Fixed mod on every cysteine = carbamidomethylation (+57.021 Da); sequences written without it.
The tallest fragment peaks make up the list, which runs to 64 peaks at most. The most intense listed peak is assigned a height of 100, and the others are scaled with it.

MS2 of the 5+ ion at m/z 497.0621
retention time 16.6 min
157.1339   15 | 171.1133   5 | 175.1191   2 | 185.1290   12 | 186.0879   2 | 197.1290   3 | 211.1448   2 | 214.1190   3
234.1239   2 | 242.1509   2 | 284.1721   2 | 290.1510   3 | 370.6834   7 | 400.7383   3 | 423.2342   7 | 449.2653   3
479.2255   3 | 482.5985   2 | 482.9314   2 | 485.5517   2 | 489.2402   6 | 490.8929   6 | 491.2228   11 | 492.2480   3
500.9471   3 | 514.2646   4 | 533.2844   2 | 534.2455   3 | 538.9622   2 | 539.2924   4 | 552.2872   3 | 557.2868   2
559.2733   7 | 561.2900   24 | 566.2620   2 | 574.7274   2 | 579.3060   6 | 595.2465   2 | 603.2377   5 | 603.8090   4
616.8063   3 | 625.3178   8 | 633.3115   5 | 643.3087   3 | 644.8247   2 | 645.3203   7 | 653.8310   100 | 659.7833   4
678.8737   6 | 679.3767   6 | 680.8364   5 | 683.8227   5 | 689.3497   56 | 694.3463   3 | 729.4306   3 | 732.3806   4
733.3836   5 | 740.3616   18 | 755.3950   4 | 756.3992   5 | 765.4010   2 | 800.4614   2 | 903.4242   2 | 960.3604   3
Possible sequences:
- VNFADKPKPNKEPLYPETEHK: highly likely, 90%
Mods: none
Error: +1.7 ppm
Explained intensity: 9%
Bonds covered: 7 of 20
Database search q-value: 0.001
Order not fixed by the main ion series: V1-N2, F3-E12, P13-L14, T18-E19, H20-K21
Fragment ions: 740.3616 y6 | 370.6834 y6^2 | 514.2646 y4 | 214.1190 b2 | 643.3087 y5 | 903.4242 y7 | 557.2868 y9^2 | 284.1721 y2

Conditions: This one is from Arabidopsis thaliana. Recorded for this sample: material: whole seedlings; time: 11 days old. Proteins were cut into peptides with trypsin. Spectra were recorded on Orbitrap Fusion Lumos using HCD fragmentation.